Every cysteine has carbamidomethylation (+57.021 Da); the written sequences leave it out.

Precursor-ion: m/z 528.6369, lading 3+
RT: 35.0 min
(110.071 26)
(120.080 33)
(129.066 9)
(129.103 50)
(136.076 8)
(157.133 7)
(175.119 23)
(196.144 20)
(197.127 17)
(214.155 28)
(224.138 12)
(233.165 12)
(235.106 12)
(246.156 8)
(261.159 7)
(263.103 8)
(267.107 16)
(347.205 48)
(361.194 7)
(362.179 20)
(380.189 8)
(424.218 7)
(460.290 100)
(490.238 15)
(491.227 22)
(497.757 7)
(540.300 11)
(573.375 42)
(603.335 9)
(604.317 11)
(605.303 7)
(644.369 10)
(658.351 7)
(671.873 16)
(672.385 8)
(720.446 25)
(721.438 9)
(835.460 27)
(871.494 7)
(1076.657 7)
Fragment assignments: immonium H at 110.071 | immonium F at 120.080 | y1 at 175.119 | a2 at 214.155 | b2-H2O at 224.138 | internal-FL-CO at 233.165 | y2 at 246.156 | internal-FL at 261.159 | internal-DF at 263.103 | y3 at 347.205 | b3-H2O at 361.194 | b3-NH3 at 362.179 | b7-NH3 2+ at 424.218 | y4 at 460.290 | b4-H2O at 490.238 | b4-NH3 at 491.227 | b8-NH3 2+ at 497.757 | y5 at 573.375 | b5-H2O at 603.335 | b5-NH3 at 604.317 | y11 2+ at 671.873 | y6 at 720.446 | y7 at 835.460 | y9 at 1076.657
Best candidate: QIHEIKDFLLTAR
Estimated probability: 99%
Molecular formula: C72H118N20O20; Calculated monoisotopic mass: 1582.8831 Da; Mass error: +3.6 ppm; Cleavages seen: 9 of 12

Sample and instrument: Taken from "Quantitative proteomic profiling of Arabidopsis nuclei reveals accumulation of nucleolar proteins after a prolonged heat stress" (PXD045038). Organism(s): Arabidopsis thaliana. Percoll-gradient nuclei isolation from seedlings; nuclear proteins stacked in SDS-PAGE gel, in-gel trypsin digestion; nanoAcquity nanoLC coupled to Q Exactive Plus, data-dependent acquisition, label-free XIC quantification (Proline). Sample details: strain: Col-0; material: seedling nuclei; time: 15-day-old seedlings; medium: MS medium with 1% sucrose; extract: nuclear protein extract. Digested with trypsin. Acquisition was done on Q Exactive Plus.